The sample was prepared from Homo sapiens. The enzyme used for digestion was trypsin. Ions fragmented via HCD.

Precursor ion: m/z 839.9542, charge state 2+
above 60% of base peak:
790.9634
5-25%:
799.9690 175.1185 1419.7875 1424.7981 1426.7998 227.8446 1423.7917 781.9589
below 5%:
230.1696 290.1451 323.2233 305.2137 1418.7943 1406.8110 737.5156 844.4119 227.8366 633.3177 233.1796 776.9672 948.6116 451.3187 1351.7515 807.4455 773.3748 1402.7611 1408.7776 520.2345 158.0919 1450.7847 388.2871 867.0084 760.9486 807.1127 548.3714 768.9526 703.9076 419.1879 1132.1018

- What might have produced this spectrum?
  [TMTpro]-K[TMTpro]AAS[Phospho]LTEDR (near certain, 99%)

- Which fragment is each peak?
  790.9634  parent-H3PO4^2+
175.1185  y1
290.1451  y2
305.2137  whole tag
1406.8110  b8-H3PO4
737.5156  b1
844.4119  y8-H3PO4
633.3177  y5
948.6116  b4-H3PO4
773.3748  y7-H3PO4
520.2345  y4
158.0919  y1-NH3
703.9076  b8-H3PO4^2+
419.1879  y3

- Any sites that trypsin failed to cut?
  missed=1; after K1.